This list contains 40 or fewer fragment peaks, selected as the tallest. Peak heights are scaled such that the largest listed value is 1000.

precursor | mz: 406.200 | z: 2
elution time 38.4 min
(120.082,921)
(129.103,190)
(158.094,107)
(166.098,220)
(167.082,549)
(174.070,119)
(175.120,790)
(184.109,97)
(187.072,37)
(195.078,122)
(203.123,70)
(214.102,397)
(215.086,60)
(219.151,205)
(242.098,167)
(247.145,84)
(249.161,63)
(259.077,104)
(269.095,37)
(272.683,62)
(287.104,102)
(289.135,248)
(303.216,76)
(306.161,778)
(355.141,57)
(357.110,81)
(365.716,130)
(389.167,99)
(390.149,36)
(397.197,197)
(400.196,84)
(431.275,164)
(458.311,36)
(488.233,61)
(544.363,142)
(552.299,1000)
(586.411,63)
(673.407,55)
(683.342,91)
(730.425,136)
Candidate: QMFVMR
Confidence: very likely, 90%
Modifications: none
Elemental formula: C35H58N10O8S2
Calculated mass: 810.3881 Da
Intensity explained: 60%
Bonds covered: 4 of 5
Source protein: Septin-11 (SEPTIN11, Q9NVA2)
Protein's organism: Homo sapiens
Observed mass: 810.385 Da
Peak assignments: 120.08 = imm F; 158.09 = y1-NH3; 175.12 = y1; 219.15 = FV-CO internal; 242.10 = b2-H2O; 247.15 = FV internal; 289.14 = y2-NH3; 306.16 = y2; 389.17 = b3-H2O; 390.15 = b3-NH3; 397.20 = parent-H2O 2+; 488.23 = b4-H2O; 552.30 = y4; 683.34 = y5

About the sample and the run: The material is from Homo sapiens. For digestion, trypsin was used. Fragmentation by HCD.